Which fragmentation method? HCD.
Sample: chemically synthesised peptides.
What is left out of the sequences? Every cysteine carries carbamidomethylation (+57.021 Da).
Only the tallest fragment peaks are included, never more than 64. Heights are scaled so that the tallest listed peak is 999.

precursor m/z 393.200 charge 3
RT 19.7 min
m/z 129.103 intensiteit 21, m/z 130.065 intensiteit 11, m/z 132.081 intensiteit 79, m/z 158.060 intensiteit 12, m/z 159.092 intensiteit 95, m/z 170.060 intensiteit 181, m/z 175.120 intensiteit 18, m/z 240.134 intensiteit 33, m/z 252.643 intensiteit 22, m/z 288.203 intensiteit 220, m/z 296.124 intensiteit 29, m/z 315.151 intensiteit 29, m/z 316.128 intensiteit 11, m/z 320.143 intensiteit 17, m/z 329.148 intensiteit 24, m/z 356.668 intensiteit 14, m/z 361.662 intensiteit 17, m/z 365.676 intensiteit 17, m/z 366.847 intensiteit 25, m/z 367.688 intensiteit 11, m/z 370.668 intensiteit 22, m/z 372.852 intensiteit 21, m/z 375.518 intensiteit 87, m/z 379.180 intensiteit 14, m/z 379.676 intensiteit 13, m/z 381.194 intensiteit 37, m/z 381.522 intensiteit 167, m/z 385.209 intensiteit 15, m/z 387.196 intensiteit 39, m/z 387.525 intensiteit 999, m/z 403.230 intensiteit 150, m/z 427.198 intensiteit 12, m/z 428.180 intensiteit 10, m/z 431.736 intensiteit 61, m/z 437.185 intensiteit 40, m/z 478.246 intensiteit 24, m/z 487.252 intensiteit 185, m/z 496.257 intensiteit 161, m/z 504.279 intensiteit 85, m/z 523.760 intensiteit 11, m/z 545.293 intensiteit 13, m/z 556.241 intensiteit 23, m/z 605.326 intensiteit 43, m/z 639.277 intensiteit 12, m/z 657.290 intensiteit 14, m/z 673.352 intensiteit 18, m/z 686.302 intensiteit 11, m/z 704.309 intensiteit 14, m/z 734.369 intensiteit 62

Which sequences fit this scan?
WEKETTDLR - 0.99

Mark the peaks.
  387.525 prec-NH3³⁺
  288.203 y2
  487.252 y4-NH3
  496.257 y8²⁺
  403.230 y3
  159.092 immonium W
  504.279 y4
  734.369 y6
  431.736 y7²⁺
  605.326 y5
  437.185 b7-NH3²⁺
  387.196 prec-H2O³⁺
  329.148 b5-NH3²⁺
  556.241 b4-NH3
  252.643 y4²⁺
  175.120 y1
  379.180 b6-H2O²⁺
  657.290 b5-NH3
  379.676 b6-NH3²⁺
  427.198 b3-NH3
  367.688 y6²⁺
  316.128 b2

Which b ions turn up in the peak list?
b2.

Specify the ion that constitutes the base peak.
At m/z 387.525: prec-NH3³⁺, corresponding to the whole peptide after loss of ammonia.